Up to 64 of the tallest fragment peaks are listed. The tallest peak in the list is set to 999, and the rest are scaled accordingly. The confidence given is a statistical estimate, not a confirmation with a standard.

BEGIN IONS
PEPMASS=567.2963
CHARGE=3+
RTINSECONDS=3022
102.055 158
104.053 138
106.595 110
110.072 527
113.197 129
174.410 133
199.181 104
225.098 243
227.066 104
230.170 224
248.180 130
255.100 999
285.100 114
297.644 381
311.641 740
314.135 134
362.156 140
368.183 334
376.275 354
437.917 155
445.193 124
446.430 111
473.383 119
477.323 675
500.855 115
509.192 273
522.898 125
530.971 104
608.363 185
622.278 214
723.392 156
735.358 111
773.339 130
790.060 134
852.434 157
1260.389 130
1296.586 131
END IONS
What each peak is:
376.28  y1
477.32  y2
608.36  y3
723.39  y4
852.43  y5
225.10  b2
362.16  b3
509.19  b4
255.10  b4(2+)
622.28  b5
311.64  b5(2+)
735.36  b6
368.18  b6(2+)
445.19  b4-CH4SO
285.10  internal HM(+15.99)
102.06  immonium E
104.05  immonium M
110.07  immonium H
230.17  tag ion
Candidate: HSHM(+15.99)LLIEDMTK(+229.16) [98%]
Theoretical neutral mass: 1698.8636 Da; Error: +2.0 ppm; Matched intensity: 70%; Cleavages seen: 10 of 11; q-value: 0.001; From protein: Titin (Q28633); Location: 1135-1146; Protein's organism: Oryctolagus cuniculus; Precursor neutral mass: 1698.867 Da; Stretches of unproven order: H1-S2

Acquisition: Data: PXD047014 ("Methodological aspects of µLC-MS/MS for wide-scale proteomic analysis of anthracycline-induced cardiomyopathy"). The sample was prepared from Oryctolagus cuniculus. Sample details: strain: New Zealand White; material: left ventricular myocardium; tmt channels: daunorubicin-treated and saline control, 3 animals each. The proteins underwent trypsin digestion. Acquisition details: instrument Q Exactive, fragmentation HCD.